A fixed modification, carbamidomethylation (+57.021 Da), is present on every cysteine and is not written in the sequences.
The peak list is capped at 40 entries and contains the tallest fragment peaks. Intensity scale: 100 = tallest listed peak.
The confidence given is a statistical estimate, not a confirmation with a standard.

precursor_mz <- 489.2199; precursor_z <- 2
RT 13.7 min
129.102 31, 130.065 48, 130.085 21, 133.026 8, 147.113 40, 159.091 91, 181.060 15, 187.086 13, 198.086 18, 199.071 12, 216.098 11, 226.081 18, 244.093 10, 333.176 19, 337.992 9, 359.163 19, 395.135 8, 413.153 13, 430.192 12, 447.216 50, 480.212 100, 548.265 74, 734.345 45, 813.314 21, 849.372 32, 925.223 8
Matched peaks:
mz,ion
147.113,y1
333.176,y3
447.216,y4
548.265,y5
734.345,y6
849.372,y7
244.093,b2
129.102,y1-H2O
130.085,y1-NH3
430.192,y4-NH3
359.163,y6-NH3^2
226.081,b2-H2O
813.314,b7-H2O
216.098,a2
480.212,parent-H2O^2
159.091,Imm-W
Top hit: QDWTNGEK, probability 99%
Modified residues: none; Mass error: +0.2 ppm; Source protein: PCI domain-containing protein 2 homolog (C27F2.10, Q95QU0); Residues: 21-28

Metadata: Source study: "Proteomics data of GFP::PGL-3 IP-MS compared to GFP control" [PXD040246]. The sample derives from Caenorhabditis elegans. The sample: material: embryos; treatment: heat stress (26 °C); extract: GFP-Trap immunoprecipitation. Proteins were digested with trypsin. The spectra come from Orbitrap Exploris 480, and fragmentation was by HCD.